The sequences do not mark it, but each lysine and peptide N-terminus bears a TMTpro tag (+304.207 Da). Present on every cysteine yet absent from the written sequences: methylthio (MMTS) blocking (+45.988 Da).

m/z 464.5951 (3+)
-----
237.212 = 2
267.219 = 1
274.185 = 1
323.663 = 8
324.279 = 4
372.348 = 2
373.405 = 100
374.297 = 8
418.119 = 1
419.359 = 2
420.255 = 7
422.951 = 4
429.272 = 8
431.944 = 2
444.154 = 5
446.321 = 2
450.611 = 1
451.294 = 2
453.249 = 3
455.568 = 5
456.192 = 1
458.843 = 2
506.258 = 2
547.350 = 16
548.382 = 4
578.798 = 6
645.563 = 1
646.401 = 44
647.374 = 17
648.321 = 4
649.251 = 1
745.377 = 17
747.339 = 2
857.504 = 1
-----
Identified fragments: {"y5": 648.321, "y6": 745.377, "b2": 547.350, "b3": 646.401}
Best hit: LEVPDMNIR selected as M+1 (tentative, 55%) or anything else (tentative, 45%)

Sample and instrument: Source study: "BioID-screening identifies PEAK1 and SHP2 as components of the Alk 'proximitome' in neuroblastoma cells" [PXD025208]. Origin (species): Homo sapiens. Recorded for this sample: strain: neuroblastoma cell line expressing inducible ALK-BirA*; material: cells; extract: streptavidin pull-down of biotinylated proteins. The digest was prepared with trypsin. These are CID spectra acquired on Orbitrap Fusion Lumos.